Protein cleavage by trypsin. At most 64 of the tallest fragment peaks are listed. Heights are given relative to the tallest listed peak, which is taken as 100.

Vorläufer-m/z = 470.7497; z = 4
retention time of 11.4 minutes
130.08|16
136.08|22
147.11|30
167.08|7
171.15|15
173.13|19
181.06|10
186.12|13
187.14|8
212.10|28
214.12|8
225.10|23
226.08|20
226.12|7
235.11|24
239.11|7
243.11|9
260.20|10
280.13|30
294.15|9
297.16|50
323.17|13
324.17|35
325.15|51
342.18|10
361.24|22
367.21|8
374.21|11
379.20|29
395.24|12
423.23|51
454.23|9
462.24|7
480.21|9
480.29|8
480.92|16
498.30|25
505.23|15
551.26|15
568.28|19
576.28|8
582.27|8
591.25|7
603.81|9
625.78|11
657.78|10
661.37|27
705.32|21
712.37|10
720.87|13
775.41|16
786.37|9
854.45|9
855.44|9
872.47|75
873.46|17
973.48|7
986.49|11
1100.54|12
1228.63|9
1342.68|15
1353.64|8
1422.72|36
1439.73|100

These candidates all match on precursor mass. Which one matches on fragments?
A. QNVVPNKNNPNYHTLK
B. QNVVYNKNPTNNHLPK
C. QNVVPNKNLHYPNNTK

The answer is A.

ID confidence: 99%
Peak labels:
1439.73	y12
872.47	y7
423.23	b4-H2O
325.15	b3-NH3
1422.72	y12-NH3
324.17	b3-H2O
147.11	y1
379.20	y6-H2O++
212.10	int(PN)
661.37	y5
498.30	y4
225.10	b2-H2O
136.08	imm(Y)
361.24	y3
226.08	b2-NH3
568.28	int(PNKNN)
775.41	y6
1342.68	y11
186.12	int(NV-CO)
1100.54	y9
986.49	y8
342.18	b3
260.20	y2
855.44	y7-NH3
1228.63	y10
243.11	b2
854.45	y7-H2O
480.29	y4-H2O
214.12	int(NV)
239.11	int(HT)